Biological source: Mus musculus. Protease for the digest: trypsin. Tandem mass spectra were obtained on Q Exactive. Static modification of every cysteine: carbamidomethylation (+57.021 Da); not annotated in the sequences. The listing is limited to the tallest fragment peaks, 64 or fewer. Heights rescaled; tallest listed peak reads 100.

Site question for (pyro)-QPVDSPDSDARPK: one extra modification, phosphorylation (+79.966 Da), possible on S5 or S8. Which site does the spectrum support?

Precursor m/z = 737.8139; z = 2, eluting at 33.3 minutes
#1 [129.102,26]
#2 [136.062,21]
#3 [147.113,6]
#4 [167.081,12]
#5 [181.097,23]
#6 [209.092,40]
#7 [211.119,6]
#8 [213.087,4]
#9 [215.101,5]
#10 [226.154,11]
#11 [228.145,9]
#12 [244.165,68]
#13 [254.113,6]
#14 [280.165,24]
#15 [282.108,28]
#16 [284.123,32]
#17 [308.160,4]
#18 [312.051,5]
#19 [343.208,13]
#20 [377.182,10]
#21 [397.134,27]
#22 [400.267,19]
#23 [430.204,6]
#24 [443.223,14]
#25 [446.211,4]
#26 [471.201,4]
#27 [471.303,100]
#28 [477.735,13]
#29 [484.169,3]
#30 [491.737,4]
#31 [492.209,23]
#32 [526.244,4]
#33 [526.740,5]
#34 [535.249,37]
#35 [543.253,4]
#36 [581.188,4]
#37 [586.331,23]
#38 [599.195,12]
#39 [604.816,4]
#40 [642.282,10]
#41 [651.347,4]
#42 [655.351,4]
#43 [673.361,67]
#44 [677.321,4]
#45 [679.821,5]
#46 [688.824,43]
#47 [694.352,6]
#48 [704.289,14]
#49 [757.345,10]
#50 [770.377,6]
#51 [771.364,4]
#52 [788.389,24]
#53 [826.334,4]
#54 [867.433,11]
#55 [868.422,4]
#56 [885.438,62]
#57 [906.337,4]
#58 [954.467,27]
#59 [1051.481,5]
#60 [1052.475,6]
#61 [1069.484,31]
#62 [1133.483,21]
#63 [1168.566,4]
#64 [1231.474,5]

The site is S5: (pyro)-QPVDS(ph)PDSDARPK. What is seen for y(6) at 673.361, y(7) at 788.389 and y(8) at 885.438 fits S5 and does not fit S8.

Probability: 99%
Peak labels:
ion	m/z
y(1)	147.113
y(2)	244.165
y(3)	400.267
y(4)	471.303
y(5)	586.331
y(6)	673.361
y(7)	788.389
y(8)	885.438
y(8)++	443.223
b(2)	209.092
b(3)	308.160
y(1)-H2O	129.102
y(2)-H2O	226.154
y(6)-H2O	655.351
y(7)-H2O	770.377
y(7)-NH3	771.364
y(8)-H2O	867.433
y(8)-NH3	868.422
y(9)-H3PO4	954.467
y(9)-H3PO4++	477.735
y(10)-H3PO4	1069.484
y(10)-H3PO4++	535.249
y(11)-H3PO4	1168.566
b(5)-H3PO4	492.209
b(7)-H3PO4	704.289
b(11)-H3PO4	1133.483
a(2)	181.097
a(3)	280.165
parent-H3PO4++	688.824
int PD	213.087
int VD	215.101
int AR	228.145
int SDAR	430.204
int PDSDAR	642.282